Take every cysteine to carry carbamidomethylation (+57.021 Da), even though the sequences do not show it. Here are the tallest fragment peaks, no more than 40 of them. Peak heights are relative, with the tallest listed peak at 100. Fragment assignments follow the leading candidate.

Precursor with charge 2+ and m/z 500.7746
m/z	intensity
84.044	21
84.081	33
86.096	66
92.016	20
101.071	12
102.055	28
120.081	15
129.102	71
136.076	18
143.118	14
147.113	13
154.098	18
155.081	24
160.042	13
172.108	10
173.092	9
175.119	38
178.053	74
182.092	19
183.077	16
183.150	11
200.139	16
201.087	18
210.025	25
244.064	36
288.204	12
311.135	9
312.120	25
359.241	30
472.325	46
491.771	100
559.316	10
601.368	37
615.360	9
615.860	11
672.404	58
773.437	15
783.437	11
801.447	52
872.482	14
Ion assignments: 84.044 [imm(E-H2O)] | 86.096 [imm(L/I)] | 101.071 [a1+] | 102.055 [imm(E)] | 172.108 [a2+] | 173.092 [int. AE-CO] | 175.119 [y1+] | 182.092 [b2-H2O+] | 183.077 [b2-NH3+] | 201.087 [int. AE] | 288.204 [y2+] | 311.135 [b3-H2O+] | 312.120 [b3-NH3+] | 359.241 [y3+] | 472.325 [y4+] | 491.771 [prec-H2O++] | 601.368 [y5+] | 672.404 [y6+] | 783.437 [y7-H2O+] | 801.447 [y7+] | 872.482 [y8+]
Peptide call: QAEAELALR - 99%
Elemental formula: C42H73N13O15
Calculated monoisotopic mass: 999.5349 Da
Intensity explained: 59%
Bond coverage: 8 of 8
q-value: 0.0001
Source protein: Plectin (Plec, Q9QXS1)
Location: 1657-1665
Protein's organism: Mus musculus

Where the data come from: Organism(s): Mus musculus. Conditions of this sample: material: keratinocytes; genotype: Cre-inducible TurboID-MAP3K1 transgenic. The digestion used trypsin. How were the spectra acquired? On Orbitrap Eclipse, using HCD.